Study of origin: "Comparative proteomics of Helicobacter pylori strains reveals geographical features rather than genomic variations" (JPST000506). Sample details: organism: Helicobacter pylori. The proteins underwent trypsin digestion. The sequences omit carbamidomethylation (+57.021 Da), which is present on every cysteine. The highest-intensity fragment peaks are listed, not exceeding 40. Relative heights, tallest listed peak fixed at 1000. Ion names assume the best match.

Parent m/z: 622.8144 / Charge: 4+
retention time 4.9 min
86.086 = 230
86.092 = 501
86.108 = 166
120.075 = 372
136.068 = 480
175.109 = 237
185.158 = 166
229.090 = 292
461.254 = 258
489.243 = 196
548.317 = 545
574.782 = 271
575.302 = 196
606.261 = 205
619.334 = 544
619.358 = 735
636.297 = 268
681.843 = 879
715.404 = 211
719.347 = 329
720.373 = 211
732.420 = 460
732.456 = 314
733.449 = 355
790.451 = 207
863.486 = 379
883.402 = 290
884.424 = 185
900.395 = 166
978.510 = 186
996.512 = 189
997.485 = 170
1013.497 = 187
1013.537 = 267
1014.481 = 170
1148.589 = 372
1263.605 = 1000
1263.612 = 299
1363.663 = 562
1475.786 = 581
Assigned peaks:
* 681.843 = y13 2+
* 619.358 = y6
* 1475.786 = y14
* 548.317 = y5
* 863.486 = y8
* 1148.589 = y11
* 719.347 = b6-H2O
* 1263.612 = y12
* 883.402 = b7-NH3
* 715.404 = y7-NH3
* 1013.497 = b8
Sequences that fit:
1. FFNNITYLIVDGNNMIASTGKR - tentative
2. FFNNITYIIVDGNNMIASTGKR - tentative
Observed mass: 2487.228 Da